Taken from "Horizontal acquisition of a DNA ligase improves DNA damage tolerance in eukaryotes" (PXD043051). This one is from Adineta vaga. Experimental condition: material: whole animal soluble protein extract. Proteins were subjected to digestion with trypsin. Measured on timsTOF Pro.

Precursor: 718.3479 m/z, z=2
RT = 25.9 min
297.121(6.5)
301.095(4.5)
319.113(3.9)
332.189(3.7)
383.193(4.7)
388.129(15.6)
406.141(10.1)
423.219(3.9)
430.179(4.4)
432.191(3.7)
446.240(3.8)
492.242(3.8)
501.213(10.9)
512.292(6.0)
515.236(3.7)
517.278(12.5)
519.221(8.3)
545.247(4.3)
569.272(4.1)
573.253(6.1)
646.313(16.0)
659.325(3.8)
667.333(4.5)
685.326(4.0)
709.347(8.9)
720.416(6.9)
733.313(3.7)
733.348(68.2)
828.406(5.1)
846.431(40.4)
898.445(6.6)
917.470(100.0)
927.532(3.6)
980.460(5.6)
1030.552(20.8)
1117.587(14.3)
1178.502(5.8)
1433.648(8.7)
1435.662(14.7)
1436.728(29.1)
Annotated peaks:
mz,ion
301.095,b3-H2O
319.113,b3
332.189,y3
388.129,b4-H2O
406.141,b4
432.191,int. C(cam)SIA
446.240,y4
501.213,b5-H2O
517.278,y5
519.221,b5
646.313,y6
685.326,b7-H2O
709.347,p-H2O²⁺
733.348,y7
828.406,y8-H2O
846.431,y8
917.470,y9
1030.552,y10
1117.587,y11
Best hit: ASC(cam)SIALSEANANK (99%)
Chemical formula: C57H98N18O23S; Monoisotopic mass: 1434.6773 Da; Backbone bonds with an ion: 9 of 13; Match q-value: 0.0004; Measured neutral mass: 1434.681 Da; Stretches of unproven order: A1-C3, A12-K14